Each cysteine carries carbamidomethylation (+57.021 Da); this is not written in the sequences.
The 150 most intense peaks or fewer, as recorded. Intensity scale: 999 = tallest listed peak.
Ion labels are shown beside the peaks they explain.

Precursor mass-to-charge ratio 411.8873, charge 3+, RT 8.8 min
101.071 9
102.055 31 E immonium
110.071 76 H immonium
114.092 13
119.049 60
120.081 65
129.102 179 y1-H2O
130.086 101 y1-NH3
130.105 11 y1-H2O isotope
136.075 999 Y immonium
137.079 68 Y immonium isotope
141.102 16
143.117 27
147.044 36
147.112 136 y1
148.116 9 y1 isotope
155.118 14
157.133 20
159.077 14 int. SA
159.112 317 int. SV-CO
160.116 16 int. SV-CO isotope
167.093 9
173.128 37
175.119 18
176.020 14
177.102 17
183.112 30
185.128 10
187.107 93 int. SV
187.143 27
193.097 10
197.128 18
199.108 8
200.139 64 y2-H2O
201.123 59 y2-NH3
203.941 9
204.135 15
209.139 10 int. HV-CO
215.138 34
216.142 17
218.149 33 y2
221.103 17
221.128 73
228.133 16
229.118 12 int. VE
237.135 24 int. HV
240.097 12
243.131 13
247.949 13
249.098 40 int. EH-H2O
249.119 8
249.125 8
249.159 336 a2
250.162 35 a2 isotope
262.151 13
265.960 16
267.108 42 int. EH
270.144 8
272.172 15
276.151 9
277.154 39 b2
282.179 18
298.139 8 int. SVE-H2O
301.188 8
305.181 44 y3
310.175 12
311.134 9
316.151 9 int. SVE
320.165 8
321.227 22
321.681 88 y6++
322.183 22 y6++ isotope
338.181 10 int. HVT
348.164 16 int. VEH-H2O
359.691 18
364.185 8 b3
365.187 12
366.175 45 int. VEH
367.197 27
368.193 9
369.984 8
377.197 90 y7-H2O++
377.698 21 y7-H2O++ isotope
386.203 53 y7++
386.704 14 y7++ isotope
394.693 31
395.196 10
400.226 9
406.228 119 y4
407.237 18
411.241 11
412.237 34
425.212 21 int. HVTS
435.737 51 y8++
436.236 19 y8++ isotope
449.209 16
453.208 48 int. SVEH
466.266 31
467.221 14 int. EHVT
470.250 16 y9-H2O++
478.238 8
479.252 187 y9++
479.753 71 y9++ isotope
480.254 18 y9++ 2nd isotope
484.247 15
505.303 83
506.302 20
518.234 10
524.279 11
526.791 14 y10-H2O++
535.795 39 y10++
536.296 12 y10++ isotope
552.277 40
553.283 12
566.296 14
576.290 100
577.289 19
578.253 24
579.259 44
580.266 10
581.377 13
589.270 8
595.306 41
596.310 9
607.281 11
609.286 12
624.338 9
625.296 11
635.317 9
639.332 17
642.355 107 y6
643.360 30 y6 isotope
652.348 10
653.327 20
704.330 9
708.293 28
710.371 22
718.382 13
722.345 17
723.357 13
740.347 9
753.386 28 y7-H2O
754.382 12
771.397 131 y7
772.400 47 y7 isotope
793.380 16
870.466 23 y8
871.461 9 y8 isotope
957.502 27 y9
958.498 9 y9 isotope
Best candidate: YLSVEHVTSAK [high]
Mods: none
Mass error: -0.0 ppm
Explained intensity: 70%
Source protein: Uncharacterized protein (DDB_G0281909, Q54T96)
Organism: Dictyostelium discoideum
Observed mass: 1232.640 Da
Order not fixed by the main ion series: H6-V7

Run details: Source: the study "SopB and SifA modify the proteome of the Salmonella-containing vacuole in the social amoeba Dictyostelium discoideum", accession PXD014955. Species in the dataset: Dictyostelium discoideum and Salmonella enterica subsp. enterica serovar Typhimurium str. 14028S. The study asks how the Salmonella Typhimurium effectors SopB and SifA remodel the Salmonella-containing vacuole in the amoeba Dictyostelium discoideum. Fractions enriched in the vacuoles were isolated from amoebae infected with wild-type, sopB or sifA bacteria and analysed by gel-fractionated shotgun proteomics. Sample conditions: fraction: gel slice 4. Digestion of the proteins employed trypsin. Run on Q Exactive, fragmented with HCD.